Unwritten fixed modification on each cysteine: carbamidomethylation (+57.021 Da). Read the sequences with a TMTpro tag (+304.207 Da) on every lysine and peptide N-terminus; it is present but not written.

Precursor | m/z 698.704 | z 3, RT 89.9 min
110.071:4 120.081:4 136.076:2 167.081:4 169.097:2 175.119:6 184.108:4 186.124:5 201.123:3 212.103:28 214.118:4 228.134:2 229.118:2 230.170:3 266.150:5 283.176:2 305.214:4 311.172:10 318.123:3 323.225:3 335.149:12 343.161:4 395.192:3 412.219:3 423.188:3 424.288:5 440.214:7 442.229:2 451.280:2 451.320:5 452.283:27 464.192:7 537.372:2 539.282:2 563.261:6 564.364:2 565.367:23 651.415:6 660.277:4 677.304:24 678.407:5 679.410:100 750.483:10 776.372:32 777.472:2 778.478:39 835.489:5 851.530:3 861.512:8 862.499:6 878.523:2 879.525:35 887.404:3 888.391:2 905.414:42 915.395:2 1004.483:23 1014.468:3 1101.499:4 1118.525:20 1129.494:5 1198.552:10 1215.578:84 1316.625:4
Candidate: FLNVTPNVEVNVECR (confidence 99%)
Modifications: only the fixed ones
Molecular formula: C85[13C]7H149N23[15N]2O28S
Calculated monoisotopic mass: 2093.0900 Da
Intensity explained: 91%
Bonds covered: 14 of 14
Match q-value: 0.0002
Observed mass: 2093.090 Da
Labelled peaks:
* 120.081 = immonium F
* 175.119 = y1
* 184.108 = PN-CO internal
* 186.124 = NV-CO internal
* 201.123 = VT internal
* 212.103 = PN internal
* 214.118 = NV internal
* 228.134 = LN internal
* 229.118 = VE internal
* 305.214 = whole tag
* 311.172 = PNV internal
* 318.123 = y2-NH3
* 335.149 = y2
* 343.161 = NVE internal
* 412.219 = NVTP internal
* 424.288 = a1
* 440.214 = PNVE internal
* 442.229 = NVEV internal
* 452.283 = b1
* 464.192 = y3
* 537.372 = a2
* 539.282 = PNVEV internal
* 563.261 = y4
* 565.367 = b2
* 651.415 = a3
* 660.277 = y5-NH3
* 677.304 = y5
* 679.410 = b3
* 750.483 = a4
* 776.372 = y6
* 778.478 = b4
* 851.530 = a5
* 861.512 = b5-H2O
* 862.499 = b5-NH3
* 879.525 = b5
* 887.404 = y7-H2O
* 888.391 = y7-NH3
* 905.414 = y7
* 1004.483 = y8
* 1101.499 = y9-NH3
* 1118.525 = y9
* 1198.552 = y10-NH3
* 1215.578 = y10
* 1316.625 = y11

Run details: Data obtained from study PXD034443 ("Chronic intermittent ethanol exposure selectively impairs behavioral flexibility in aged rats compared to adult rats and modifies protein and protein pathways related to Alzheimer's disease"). Origin (species): Rattus norvegicus. Conditions of this sample: material: hippocampus; time: young adult (8 weeks old at start); tmt mix: ethanol gavage and water gavage rats; fraction: 9. Digestion enzyme: trypsin. For these measurements the instrument was Q Exactive HF.